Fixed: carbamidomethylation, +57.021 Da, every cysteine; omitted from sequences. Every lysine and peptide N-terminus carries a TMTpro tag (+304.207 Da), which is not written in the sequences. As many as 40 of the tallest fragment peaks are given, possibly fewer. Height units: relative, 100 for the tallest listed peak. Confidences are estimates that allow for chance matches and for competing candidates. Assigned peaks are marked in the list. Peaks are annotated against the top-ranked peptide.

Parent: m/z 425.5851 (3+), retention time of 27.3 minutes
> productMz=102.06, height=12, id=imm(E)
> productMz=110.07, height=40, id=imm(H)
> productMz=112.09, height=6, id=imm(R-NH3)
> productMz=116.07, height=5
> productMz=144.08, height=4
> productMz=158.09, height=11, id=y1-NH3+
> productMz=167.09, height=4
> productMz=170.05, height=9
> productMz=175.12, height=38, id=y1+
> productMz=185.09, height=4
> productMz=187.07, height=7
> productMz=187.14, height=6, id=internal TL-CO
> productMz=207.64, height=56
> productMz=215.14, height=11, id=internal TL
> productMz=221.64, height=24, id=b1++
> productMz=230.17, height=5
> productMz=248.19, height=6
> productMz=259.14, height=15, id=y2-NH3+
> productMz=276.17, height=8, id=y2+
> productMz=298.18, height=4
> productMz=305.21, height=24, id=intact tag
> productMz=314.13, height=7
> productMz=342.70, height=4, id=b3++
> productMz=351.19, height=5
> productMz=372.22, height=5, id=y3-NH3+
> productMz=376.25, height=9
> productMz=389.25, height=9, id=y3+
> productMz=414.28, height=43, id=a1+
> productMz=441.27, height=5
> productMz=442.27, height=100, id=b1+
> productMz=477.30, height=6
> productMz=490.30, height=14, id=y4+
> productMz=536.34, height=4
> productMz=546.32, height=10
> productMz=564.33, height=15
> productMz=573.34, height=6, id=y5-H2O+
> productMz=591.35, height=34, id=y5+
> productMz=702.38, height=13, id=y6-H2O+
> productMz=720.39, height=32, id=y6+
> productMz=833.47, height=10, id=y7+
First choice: HIETTLTR, firm, 99%
Theoretical neutral mass: 1273.7315 Da
Share of listed intensity explained: 74%
Backbone bonds with an ion: 7 of 7
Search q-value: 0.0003
Order not fixed by the main ion series: none

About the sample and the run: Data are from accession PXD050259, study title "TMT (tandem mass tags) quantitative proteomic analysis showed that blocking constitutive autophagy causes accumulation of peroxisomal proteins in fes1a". The sample analysed here came from Arabidopsis thaliana. Sample details: material: seedlings; medium: MS solid medium. Proteins were proteolysed with trypsin. These are HCD spectra acquired on Q Exactive HF.